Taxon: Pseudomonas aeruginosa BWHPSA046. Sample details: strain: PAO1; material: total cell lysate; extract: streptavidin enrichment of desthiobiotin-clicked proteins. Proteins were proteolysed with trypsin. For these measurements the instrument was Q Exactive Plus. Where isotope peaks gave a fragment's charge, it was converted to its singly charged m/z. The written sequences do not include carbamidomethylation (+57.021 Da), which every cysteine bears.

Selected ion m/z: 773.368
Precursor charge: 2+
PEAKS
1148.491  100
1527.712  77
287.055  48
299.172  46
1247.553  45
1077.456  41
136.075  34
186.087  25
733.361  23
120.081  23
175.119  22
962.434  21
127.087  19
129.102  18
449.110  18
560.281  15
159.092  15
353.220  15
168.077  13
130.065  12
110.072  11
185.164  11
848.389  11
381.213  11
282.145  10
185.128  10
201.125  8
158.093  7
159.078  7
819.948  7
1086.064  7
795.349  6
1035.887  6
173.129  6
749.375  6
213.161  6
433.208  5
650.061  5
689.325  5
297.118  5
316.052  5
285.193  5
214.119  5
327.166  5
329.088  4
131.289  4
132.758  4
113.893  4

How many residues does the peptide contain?
Number of residues: 14.

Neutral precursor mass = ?
The m/z less the proton mass (1.00728), all multiplied by 2, is 1544.721 Da.

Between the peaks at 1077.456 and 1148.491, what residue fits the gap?
Taking the difference yields 71.035, in agreement with alanine (A), residue mass 71.037.

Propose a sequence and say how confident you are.
#1 QGLVADNDWDSAVR (99%)

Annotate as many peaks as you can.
[(158.093, "a2"), (159.078, "internal SA"), (159.092, "imm W"), (168.077, "b2-H2O"), (175.119, "y1"), (185.164, "internal LV-CO"), (186.087, "b2"), (213.161, "internal LV"), (282.145, "b3-NH3"), (299.172, "b3"), (381.213, "b4-NH3"), (733.361, "y6"), (848.389, "y7"), (962.434, "y8"), (1077.456, "y9"), (1148.491, "y10"), (1247.553, "y11")]

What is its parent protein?
FAD-binding PCMH-type domain-containing protein (ALP65_04649, A0A3M5EII9), residues 690 to 703; number of other genes with the same peptide: 8.

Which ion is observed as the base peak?
The peak at m/z 1148.491 is the ion y10, which here means the last 10 residues (ADNDWDSAVR), charge 1+.

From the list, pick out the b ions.
b2 and b3.

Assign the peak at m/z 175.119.
m/z 175.119 represents y1, namely the last residue (R), charge 1+.